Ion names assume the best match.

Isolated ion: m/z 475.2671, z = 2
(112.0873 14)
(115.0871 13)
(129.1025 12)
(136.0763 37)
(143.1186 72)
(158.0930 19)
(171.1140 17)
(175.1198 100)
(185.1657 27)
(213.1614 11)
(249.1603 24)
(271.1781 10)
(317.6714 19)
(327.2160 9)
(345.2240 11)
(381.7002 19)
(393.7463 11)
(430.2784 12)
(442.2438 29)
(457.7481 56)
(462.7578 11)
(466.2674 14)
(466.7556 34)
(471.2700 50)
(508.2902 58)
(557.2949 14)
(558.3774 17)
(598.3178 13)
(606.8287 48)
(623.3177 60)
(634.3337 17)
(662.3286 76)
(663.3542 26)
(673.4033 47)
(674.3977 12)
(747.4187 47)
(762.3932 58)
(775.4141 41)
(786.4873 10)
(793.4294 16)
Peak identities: {"y1": 175.1198, "y4": 508.2902, "y5": 623.3177, "b2": 171.1140, "b3": 327.2160, "b4": 442.2438, "b6": 662.3286, "b7": 775.4141, "y1-NH3": 158.0930, "y2-NH3": 271.1781, "y6-NH3": 762.3932, "y6-NH3²⁺": 381.7002, "a2": 143.1186, "a6": 634.3337, "a7": 747.4187, "parent-NH3²⁺": 466.7556, "imm. R-NH3": 112.0873, "imm. Y": 136.0763}
Possible sequences: {"GLRDGYIR": "98%"}
Calculated monoisotopic mass: 948.5141 Da | Explained intensity: 60% | Cleavages seen: 5 of 7 | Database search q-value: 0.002 | Protein: Branched-chain-amino-acid aminotransferase (ilvE, A0A1M6E5K7) | Residues: 83-90 | Precursor neutral mass: 948.520 Da | Peptide ends: one end was not made by the enzyme | Order not fixed by the main ion series: G1-L2, G5-Y6

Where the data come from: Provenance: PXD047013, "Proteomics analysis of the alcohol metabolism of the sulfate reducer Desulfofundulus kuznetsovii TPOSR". Derived from Desulfofundulus sp. TPOSR. The sample: strain: TPOSR (DSM 110707); genome: GCF_011393055.1; material: cells; treatment: methanol (20 mM) as electron donor; time: mid-exponential phase. The protein sample was treated with trypsin for digestion. The spectra come from Orbitrap Exploris 480, and fragmentation was by HCD.